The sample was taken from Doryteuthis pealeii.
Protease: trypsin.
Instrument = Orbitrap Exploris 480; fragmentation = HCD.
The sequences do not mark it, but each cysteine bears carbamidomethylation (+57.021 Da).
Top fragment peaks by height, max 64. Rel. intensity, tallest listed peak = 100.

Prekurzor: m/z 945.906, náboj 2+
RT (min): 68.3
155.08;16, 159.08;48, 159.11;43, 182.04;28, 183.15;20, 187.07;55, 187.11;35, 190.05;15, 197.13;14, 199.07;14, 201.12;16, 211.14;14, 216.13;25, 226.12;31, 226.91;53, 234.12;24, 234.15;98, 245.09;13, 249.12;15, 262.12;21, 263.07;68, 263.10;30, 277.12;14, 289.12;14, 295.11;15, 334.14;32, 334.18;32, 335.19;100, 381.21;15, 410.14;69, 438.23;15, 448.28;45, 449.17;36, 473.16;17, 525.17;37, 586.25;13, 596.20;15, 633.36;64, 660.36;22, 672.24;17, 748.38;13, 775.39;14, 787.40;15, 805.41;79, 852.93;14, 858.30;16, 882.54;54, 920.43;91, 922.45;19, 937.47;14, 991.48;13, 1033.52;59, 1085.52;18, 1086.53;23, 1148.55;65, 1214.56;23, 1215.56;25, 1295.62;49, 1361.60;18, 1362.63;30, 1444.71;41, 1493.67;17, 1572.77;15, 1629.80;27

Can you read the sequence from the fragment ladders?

The precursor at m/z 945.906, charge 2+, has a neutral mass of 1889.797 Da.

y series (read from the C-terminus; start 19.018, water plus a proton):
y2 234.15: +215.13 = possibly K + S (order not shown)
y3 335.19: +101.04 = T
y4 448.28: +113.09 = L/I
y6 633.36: +185.08 = possibly A + N, or G + Q (order not shown)
y7 748.38: +115.02 = D
y8 805.41: +57.03 = G
y9 920.43: +115.02 = D
y10 1033.52: +113.09 = L/I
y11 1148.55: +115.03 = D
y12 1295.62: +147.07 = F
Between the last y ion and the whole peptide (MH+): 595.18 = a gap of unknown composition

b fragments, read from the N-terminus, starting with one proton (1.007):
b? 187.07: +186.06 = possibly W, or A + D, or E + G (order not shown)
b? 334.14: +147.07 = F
b? 449.17: +115.03 = D
b? 596.20: +147.03 = M(+15.99)
b? 858.30: +262.10 = possibly D + F, or M + M (order not shown)

What the steps support is [gap 186.06]FDM[+15.9949]FDLDGD[gap 185.08]LT[gap 215.13]; they leave the rest open. L stands for leucine or isoleucine, which have the same mass.

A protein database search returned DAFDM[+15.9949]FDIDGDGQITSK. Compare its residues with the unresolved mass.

186.06: DA, 186.064 by calculation
185.08: GQ, 185.080 by calculation
215.13: SK, 215.127 by calculation
Calculated mass 1889.799 Da; observed 1889.797 Da.

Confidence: 99%
Identified fragments: 335.19 y(3), 234.15 y(2), 920.43 y(9), 805.41 y(8), 410.14 int FDM[+15.9949], 263.07 int DM[+15.9949], 1148.55 y(11), 633.36 y(6), 1033.52 y(10), 187.07 b(2), 1295.62 y(12), 159.08 a(2), 448.28 y(4), 525.17 int DM[+15.9949]FD, 449.17 b(4), 334.14 b(3), 263.10 int FD, 216.13 y(2)-H2O, 1493.67 y(14)-CH4SO, 858.30 b(7), 596.20 b(5), 295.11 int M[+15.9949]F, 787.40 y(8)-H2O, 748.38 y(7)